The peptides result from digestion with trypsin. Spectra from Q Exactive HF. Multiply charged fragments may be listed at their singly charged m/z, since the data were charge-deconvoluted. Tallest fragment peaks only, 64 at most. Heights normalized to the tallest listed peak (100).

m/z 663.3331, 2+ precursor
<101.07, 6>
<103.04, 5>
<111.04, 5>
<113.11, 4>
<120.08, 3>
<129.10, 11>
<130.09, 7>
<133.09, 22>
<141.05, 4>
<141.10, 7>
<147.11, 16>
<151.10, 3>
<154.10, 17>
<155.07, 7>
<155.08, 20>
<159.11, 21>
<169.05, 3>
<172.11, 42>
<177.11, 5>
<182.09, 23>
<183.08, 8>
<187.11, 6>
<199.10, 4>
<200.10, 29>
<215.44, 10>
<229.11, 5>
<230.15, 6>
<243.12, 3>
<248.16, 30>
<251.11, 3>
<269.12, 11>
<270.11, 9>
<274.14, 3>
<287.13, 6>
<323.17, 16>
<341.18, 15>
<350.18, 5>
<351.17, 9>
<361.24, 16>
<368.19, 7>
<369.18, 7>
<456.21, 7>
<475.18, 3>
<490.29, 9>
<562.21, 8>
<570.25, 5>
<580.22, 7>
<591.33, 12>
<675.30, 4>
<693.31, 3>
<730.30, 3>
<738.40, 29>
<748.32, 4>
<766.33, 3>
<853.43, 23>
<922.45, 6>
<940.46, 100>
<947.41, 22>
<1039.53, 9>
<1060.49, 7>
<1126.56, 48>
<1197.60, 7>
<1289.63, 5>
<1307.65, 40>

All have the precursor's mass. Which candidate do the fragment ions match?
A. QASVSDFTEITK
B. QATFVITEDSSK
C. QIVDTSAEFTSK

Candidate A, QASVSDFTEITK.

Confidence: firm
Marked peaks:
- 147.11: y1 +K
- 248.16: y2 +T
- 361.24: y3 +I
- 490.29: y4 +E
- 591.33: y5 +T
- 738.40: y6 +F
- 853.43: y7 +D
- 940.46: y8 +S
- 1039.53: y9 +V
- 1126.56: y10 +S
- 1197.60: y11 +A
- 200.10: b2 +QA
- 287.13: b3 +S
- 129.10: y1-H2O
- 130.09: y1-NH3
- 230.15: y2-H2O
- 922.45: y8-H2O
- 182.09: b2-H2O
- 183.08: b2-NH3
- 269.12: b3-H2O
- 270.11: b3-NH3
- 368.19: b4-H2O
- 369.18: b4-NH3
- 456.21: b5-NH3
- 570.25: b6-H2O
- 947.41: b9-H2O
- 1060.49: b10-H2O
- 101.07: a1
- 172.11: a2
- 159.11: SV-CO internal
- 187.11: SV internal
- 274.14: SVS internal
- 120.08: imm(F)